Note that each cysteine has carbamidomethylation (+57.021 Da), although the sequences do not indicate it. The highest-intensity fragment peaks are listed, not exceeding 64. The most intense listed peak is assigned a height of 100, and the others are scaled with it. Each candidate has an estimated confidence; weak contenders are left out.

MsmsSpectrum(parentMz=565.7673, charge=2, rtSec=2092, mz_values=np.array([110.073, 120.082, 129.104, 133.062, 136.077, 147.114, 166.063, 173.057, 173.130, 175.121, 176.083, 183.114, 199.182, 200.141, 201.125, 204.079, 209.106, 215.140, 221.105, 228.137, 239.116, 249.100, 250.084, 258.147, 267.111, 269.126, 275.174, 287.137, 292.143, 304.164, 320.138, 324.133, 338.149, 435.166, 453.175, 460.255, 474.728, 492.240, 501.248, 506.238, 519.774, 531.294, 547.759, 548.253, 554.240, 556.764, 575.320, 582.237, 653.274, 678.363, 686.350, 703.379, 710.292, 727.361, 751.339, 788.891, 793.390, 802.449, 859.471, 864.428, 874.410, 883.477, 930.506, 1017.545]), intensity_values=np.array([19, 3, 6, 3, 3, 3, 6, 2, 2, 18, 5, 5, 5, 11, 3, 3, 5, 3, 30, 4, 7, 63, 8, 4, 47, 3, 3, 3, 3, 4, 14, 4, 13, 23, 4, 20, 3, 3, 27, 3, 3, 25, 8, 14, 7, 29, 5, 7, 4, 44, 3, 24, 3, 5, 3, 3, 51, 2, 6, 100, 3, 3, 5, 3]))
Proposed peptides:
#1 EHADFAGVER, probability 99%
Modified residues: none | Monoisotopic mass: 1129.5152 Da | Explained intensity: 72% | From protein: T-complex protein 1 subunit beta (CCT2, P78371) | Position in protein: 313-322 | Residues the ladder does not order: G7-V8
Fragment matches:
* 110.073 = imm H
* 120.082 = imm F
* 175.121 = y1
* 209.106 = internal HA
* 228.137 = internal AGV
* 239.116 = a2
* 249.100 = b2-H2O
* 267.111 = b2
* 287.137 = y2-NH3
* 304.164 = y2
* 320.138 = b3-H2O
* 324.133 = internal HAD
* 338.149 = b3
* 435.166 = b4-H2O
* 453.175 = b4
* 460.255 = y4
* 492.240 = y9-H2O++
* 501.248 = y9++
* 531.294 = y5
* 556.764 = prec-H2O++
* 582.237 = b5-H2O
* 653.274 = b6-H2O
* 678.363 = y6
* 710.292 = b7-H2O
* 793.390 = y7
* 864.428 = y8

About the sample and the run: In terms of species, the sample is from Homo sapiens. Fragmentation used: HCD.